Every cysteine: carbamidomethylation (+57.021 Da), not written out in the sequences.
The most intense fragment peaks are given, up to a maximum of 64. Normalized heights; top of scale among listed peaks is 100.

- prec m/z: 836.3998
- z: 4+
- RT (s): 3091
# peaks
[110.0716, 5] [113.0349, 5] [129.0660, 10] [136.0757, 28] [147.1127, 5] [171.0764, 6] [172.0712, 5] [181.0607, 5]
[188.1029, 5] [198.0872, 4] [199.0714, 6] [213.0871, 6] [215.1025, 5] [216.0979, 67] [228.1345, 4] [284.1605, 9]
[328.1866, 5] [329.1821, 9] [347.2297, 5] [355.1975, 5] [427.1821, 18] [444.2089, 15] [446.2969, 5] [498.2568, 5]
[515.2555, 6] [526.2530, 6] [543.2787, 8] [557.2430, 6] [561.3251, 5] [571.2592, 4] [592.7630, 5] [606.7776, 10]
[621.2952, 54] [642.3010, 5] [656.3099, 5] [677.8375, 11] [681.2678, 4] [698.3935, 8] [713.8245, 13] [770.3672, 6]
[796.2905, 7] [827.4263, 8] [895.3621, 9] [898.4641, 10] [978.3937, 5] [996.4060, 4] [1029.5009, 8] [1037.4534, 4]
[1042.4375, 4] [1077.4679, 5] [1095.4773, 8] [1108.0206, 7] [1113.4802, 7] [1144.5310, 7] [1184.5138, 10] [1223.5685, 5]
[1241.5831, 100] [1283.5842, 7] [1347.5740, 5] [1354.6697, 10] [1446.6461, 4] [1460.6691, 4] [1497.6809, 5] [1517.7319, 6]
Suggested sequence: TNLDVVFMAHPSQENAAYLPDMAEHDVTVK
Confidence in the match: confident, 99%
Chemical formula: C146H224N38O48S2 | Monoisotopic mass: 3341.5697 Da | Precursor mass error: +0.1 ppm | Protein: Xaa-Arg dipeptidase (PM20D2, Q8IYS1) | Species: Homo sapiens | Measured neutral mass: 3341.570 Da | Order not shown by the fragments: T1-N2, V6-H10, P11-A17, E24-H25, T28-V29
Peaks accounted for: 1241.5831 = y(11), 216.0979 = b(2), 621.2952 = y(11) 2+, 136.0757 = Imm-Y, 427.1821 = b(4)-NH3, 444.2089 = b(4), 677.8375 = y(12) 2+, 1354.6697 = y(12), 898.4641 = y(8), 329.1821 = b(3), 1029.5009 = y(9), 543.2787 = b(5), 827.4263 = y(7), 1144.5310 = y(10), 1108.0206 = y(20) 2+, 515.2555 = y(9) 2+, 526.2530 = b(5)-NH3, 199.0714 = b(2)-NH3, 1517.7319 = y(13), 213.0871 = int. PD, 328.1866 = int. LDV, 215.1025 = int. DV, 188.1029 = a(2), 446.2969 = y(4), 110.0716 = Imm-H, 561.3251 = y(5), 1223.5685 = y(11)-H2O, 147.1127 = y(1), 347.2297 = y(3), 228.1345 = int. NL, 198.0872 = b(2)-H2O, 681.2678 = int. PDMAEH

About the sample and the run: The material is from Homo sapiens. Fragmentation | HCD.